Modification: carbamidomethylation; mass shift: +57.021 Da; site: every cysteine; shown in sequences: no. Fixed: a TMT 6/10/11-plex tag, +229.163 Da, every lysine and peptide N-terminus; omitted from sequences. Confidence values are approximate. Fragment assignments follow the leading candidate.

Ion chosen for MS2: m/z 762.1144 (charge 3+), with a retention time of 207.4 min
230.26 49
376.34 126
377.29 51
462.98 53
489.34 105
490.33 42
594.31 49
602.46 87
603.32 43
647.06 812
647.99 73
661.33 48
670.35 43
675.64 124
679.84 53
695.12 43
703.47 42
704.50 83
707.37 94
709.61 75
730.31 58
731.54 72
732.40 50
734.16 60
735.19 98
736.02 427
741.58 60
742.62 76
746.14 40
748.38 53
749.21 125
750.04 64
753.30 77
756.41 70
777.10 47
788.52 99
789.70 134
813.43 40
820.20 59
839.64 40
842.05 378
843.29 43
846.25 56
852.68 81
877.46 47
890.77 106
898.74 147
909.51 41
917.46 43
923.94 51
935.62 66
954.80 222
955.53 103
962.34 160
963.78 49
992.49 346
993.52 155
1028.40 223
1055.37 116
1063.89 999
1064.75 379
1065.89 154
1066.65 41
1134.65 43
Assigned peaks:
mz,ion
376.34,y1
489.34,y2
490.33,y2 iso1
594.31,b3
602.46,y3
603.32,y3 iso1
647.06,y7++
675.64,b8++
704.50,y8++
707.37,b4
731.54,y4
749.21,b9++
788.52,y5
789.70,y10++
842.05,b11++
846.25,y11++
877.46,b6
898.74,b12++
935.62,y6
954.80,y13++
955.53,b13++
992.49,b7
993.52,b7 iso1
Likeliest peptide: FGCIGIDKFGEILK [99%]
Modified residues: only the fixed ones
Monoisotopic mass: 2283.3269 Da
Explained intensity: 45%
Backbone bonds with an ion: 11 of 13
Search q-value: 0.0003
Protein match: Adenosine kinase (Adk, Q64640)
Position in protein: 103-116
Peptide ends: one end was not made by the enzyme
Stretches of unproven order: G2-C3, G5-I6

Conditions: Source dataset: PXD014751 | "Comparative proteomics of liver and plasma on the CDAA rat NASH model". Sample from Rattus norvegicus. Conditions of this sample: strain: Han Wistar (RjHan:WI); time: 12 weeks on diet; diet: CDAA and CSAA animals mixed in one TMT plex. The enzyme used for digestion was trypsin. Instrument: Orbitrap Fusion Lumos; fragmentation: CID. Fragment m/z values are accurate only to about 0.5.